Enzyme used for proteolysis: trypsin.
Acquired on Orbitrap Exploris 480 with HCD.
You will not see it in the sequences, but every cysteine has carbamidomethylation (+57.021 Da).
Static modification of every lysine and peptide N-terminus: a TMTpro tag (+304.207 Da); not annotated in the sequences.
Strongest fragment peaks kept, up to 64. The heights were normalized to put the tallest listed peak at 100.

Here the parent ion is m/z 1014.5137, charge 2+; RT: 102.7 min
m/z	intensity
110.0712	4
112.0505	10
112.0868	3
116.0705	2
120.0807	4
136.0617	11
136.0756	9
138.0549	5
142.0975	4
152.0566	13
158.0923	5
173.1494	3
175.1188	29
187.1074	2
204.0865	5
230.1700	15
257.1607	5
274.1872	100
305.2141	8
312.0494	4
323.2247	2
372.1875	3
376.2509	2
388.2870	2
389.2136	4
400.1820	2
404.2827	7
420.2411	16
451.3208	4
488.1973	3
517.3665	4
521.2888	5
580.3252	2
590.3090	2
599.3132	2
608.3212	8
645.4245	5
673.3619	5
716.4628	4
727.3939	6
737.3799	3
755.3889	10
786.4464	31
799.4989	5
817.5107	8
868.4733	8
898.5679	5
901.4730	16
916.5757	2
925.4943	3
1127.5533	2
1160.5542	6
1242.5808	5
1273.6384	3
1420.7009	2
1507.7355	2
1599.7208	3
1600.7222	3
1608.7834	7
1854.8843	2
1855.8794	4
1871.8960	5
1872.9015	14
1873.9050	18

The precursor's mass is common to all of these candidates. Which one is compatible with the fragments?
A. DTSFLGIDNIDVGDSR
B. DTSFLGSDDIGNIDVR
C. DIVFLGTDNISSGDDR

It is B, DTSFLGSDDIGNIDVR.

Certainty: 99%
Fragment matches: y2 at 274.19, y7 at 786.45, y1 at 175.12, b1 at 420.24, y8 at 901.47, b4 at 755.39, b3 at 608.32, whole tag at 305.21, b5 at 868.47, y15 at 1608.78, y11 at 1160.55, a4 at 727.39, b9 at 1242.58, y2-NH3 at 257.16, y6 at 673.36, b2 at 521.29, y1-NH3 at 158.09, F immonium at 120.08, y3 at 389.21, y12 at 1273.64, R-NH3 immonium at 112.09, y3-NH3 at 372.19, b6 at 925.49, b4-H2O at 737.38, a3 at 580.33, b8 at 1127.55, y13 at 1420.70, y14 at 1507.74, internal DIGN at 400.18, y5-NH3 at 599.31, b3-H2O at 590.31